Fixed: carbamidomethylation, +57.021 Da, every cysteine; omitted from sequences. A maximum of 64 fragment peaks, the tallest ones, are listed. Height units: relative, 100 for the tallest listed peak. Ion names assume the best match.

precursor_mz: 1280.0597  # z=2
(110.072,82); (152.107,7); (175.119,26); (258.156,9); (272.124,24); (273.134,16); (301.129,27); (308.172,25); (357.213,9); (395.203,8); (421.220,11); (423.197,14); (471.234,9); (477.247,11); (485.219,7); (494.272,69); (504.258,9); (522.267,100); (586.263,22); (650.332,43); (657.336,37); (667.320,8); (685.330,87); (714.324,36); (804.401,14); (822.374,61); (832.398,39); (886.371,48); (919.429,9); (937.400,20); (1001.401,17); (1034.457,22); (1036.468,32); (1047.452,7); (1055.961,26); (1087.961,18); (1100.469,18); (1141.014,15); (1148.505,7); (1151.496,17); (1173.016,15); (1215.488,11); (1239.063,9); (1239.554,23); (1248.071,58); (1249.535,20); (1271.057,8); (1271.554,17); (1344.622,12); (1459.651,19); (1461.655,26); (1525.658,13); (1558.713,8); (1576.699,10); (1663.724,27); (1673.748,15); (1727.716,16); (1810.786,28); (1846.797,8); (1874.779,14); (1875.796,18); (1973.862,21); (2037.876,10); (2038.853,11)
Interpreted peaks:
522.267,b5
685.330,b6
110.072,Imm-H
494.272,a5
822.374,y7-CH4SO
886.371,y7
832.398,b7
657.336,a6
714.324,y5
1036.468,y9-CH4SO
1810.786,y15-CH4SO
301.129,internal HY
1663.724,y14-CH4SO
1461.655,y12-CH4SO
175.119,y1
1055.961,y17-CH4SO²⁺
308.172,internal GLH
272.124,b3
1034.457,b9
586.263,y4
1973.862,b17
937.400,y8-CH4SO
1459.651,b12
1100.469,y9
1875.796,y15+i
1087.961,y17²⁺
1151.496,y10-CH4SO
1001.401,y8
1271.554,p-NH3²⁺
1727.716,y14
273.134,internal HY-CO
1173.016,y19²⁺
1673.748,b14
1141.014,y19-CH4SO²⁺
804.401,a7
1874.779,y15
423.197,internal DGLH
1525.658,y12
1344.622,b11
421.220,y3-CH4SO
1215.488,y10
504.258,b5-H2O
919.429,b8
258.156,y2-CH4SO
471.234,internal GLHY
667.320,b6-H2O
1271.057,p-H2O²⁺
1558.713,b13
485.219,y3
1148.505,b10
Leading candidate: VDGLHYFSDNK[Crotonyl]DVDGDQTYM[Oxidation]R
Confidence: 0.99
Could also be: none in contention
Modifications: crotonylation on K11 and oxidation on M20
Theoretical neutral mass: 2558.1020 Da
Mass error: +1.1 ppm
Matched intensity: 84%
Protein's organism: Escherichia coli
Neutral mass: 2558.105 Da

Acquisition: The analysed material came from Escherichia coli. The sample was digested using trypsin. Acquired on Q Exactive with HCD.